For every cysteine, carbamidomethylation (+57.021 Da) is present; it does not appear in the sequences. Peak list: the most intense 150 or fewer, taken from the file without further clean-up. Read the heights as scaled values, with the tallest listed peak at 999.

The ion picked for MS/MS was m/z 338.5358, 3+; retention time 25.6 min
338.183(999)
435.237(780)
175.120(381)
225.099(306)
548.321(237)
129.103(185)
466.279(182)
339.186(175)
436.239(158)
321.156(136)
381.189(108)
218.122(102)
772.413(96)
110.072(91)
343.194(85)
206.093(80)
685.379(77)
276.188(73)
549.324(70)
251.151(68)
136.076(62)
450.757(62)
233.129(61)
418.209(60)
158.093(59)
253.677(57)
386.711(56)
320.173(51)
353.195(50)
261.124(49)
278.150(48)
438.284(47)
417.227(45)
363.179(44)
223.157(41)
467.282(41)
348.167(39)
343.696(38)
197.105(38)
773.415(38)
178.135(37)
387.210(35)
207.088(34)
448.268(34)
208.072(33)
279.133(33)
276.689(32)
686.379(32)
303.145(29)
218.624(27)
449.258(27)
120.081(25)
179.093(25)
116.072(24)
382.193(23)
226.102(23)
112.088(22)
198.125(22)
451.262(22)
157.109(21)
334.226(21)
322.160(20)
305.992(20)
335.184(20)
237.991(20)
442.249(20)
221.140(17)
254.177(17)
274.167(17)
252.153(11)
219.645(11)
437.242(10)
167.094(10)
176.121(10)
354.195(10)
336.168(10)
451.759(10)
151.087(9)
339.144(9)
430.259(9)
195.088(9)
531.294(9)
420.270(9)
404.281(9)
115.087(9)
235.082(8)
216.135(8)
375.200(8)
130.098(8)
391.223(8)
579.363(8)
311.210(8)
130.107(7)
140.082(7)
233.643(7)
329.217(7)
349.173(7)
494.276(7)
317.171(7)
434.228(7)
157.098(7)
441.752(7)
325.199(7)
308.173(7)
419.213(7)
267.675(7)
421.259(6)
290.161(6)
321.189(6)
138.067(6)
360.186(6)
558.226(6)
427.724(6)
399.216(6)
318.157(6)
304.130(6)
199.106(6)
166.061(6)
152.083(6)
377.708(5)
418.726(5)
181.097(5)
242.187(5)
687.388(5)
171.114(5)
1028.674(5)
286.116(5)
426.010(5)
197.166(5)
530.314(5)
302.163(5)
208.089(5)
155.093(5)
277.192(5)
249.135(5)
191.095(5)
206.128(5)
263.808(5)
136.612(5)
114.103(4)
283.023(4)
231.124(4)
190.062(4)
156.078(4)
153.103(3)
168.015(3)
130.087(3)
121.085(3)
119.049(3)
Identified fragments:
- y1, 175.120
- y3, 435.237
- y3 2+, 218.122
- y4, 548.321
- y5, 685.379
- y5 2+, 343.194
- y6, 772.413
- y6 2+, 386.711
- y7 2+, 450.757
- b2, 242.187
- b3, 329.217
- b4, 466.279
- b4 2+, 233.643
- b5, 579.363
- y1-H2O, 157.109
- y1-NH3, 158.093
- y2-H2O, 320.173
- y2-NH3, 321.156
- y3-H2O, 417.227
- y3-NH3, 418.209
- y4-H2O, 530.314
- y4-NH3, 531.294
- y6-H2O 2+, 377.708
- y7-H2O 2+, 441.752
- y7-NH3 2+, 442.249
- b3-H2O, 311.210
- b4-H2O, 448.268
- a4, 438.284
- SH-CO internal, 197.105
- KS-H2O internal, 198.125
- SH-H2O internal, 207.088
- KS internal, 216.135
- HL-CO internal, 223.157
- SH internal, 225.099
- PY-CO internal, 233.129
- HL internal, 251.151
- PY internal, 261.124
- KSH-H2O internal, 335.184
- SHL internal, 338.183
- KSH internal, 353.195
- imm. H, 110.072
- imm. R-NH3, 112.088
- imm. Y, 136.076
- y1 isotope, 176.121
- SH-H2O internal isotope, 208.089
- y3 2+ isotope, 218.624
- SH internal isotope, 226.102
- HL internal isotope, 252.153
- y2-NH3 isotope, 322.160
- SHL internal isotope, 339.186
- y5 2+ isotope, 343.696
- KSH internal isotope, 354.195
- y6 2+ isotope, 387.210
- y3-NH3 isotope, 419.213
- y3 isotope, 436.239
- y3 2nd isotope, 437.242
- y7 2+ isotope, 451.262
- b4 isotope, 467.282
- y4 isotope, 549.324
- y5 isotope, 686.379
- y5 2nd isotope, 687.388
- y6 isotope, 773.415
Interpretation: IKSHLPYR, probability 99%
Modified residues: none; Molecular formula: C47H76N14O11; Error: +3.7 ppm; Explained intensity: 78%; Cleavages seen: 6 of 7; Protein: Sulfotransferase 4A1 (SULT4A1, Q9BR01); Protein positions: 108-115; Species: Homo sapiens; Neutral mass: 1012.586 Da

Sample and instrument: In terms of species, the sample is from Homo sapiens. MS2 fragmentation method: HCD.